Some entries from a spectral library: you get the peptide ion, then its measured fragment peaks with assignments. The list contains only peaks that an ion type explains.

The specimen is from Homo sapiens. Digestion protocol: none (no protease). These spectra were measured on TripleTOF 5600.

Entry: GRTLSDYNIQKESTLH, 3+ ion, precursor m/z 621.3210
101.072 2 immonium Q
110.072 18 immonium H
136.075 11 immonium Y
156.076 36 y1
197.102 5 b2-NH3
269.159 8 y2
278.112 5 internal YN
298.149 4 b3-NH3
300.118 4 internal EST-H2O
315.177 3 b3
318.128 2 internal EST
370.207 4 y3
400.266 2 a4
412.715 3 y7-H2O++
413.206 5 y7-NH3++
428.262 6 b4
457.242 11 y4
515.293 10 b5
568.274 8 y5-H2O
586.285 20 y5
612.310 6 b6-H2O
630.323 94 b6
696.366 2 y6-H2O
714.380 29 y6
765.392 5 y13-H2O++
775.377 2 b7-H2O
793.386 38 b7
824.428 5 y7-H2O
825.412 17 y7-NH3
842.438 17 y7
879.434 13 a8
889.421 2 b8-H2O
890.406 5 b8-NH3
907.430 100 b8
955.524 11 y8
992.520 27 a9
1003.485 3 b9-NH3
1020.514 29 b9
1069.571 4 y9
1120.578 8 a10
1131.543 6 b10-NH3
1148.576 31 b10
1276.659 3 b11
1405.709 7 b12
1492.752 4 b13
1575.779 5 b14-H2O
1593.793 3 b14
1678.875 7 a15
1688.859 8 b15-H2O
1706.877 13 b15
Confidence: secure, 99%

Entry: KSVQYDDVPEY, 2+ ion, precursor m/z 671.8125
182.080 26 y1
199.109 57 b2-NH3
293.110 37 y2-H2O
315.169 14 internal SVQ
390.159 25 y3-H2O
408.177 100 y3
443.256 8 b4
493.196 12 internal YDDV
522.182 10 internal QYDD
721.354 17 b6
818.379 16 b7-H2O
836.382 35 b7
907.452 14 a8
917.440 40 b8-H2O
918.404 9 b8-NH3
935.443 88 b8
1161.545 22 b10
Confidence: secure, 99%

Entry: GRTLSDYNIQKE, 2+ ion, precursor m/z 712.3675
101.072 2 immonium Q
136.076 4 immonium Y
197.104 3 b2-NH3
214.129 2 b2
242.151 2 internal IQ
258.145 2 y2-H2O
259.129 4 y2-NH3
276.156 18 y2
278.113 3 internal YN
287.185 1 a3
298.149 3 b3-NH3
315.179 2 b3
386.206 4 y3-H2O
400.271 1 a4
404.216 4 y3
411.238 1 b4-NH3
428.261 3 b4
454.217 2 b8++
487.298 1 a5
497.285 1 b5-H2O
515.294 4 b5
517.300 1 y4
566.274 1 b10-NH3++
612.308 4 b6-H2O
630.323 57 b6
703.360 4 parent-H2O++
703.853 8 parent-NH3++
765.392 3 a7
793.388 22 b7
879.438 12 a8
889.421 2 b8-H2O
890.402 4 b8-NH3
907.432 71 b8
992.523 44 a9
1002.510 1 b9-H2O
1003.471 1 b9-NH3
1020.521 32 b9
1120.586 17 a10
1131.542 2 b10-NH3
1148.579 50 b10
1210.590 1 y10
1276.664 1 b11
1423.724 100 parent
Confidence: secure, 99%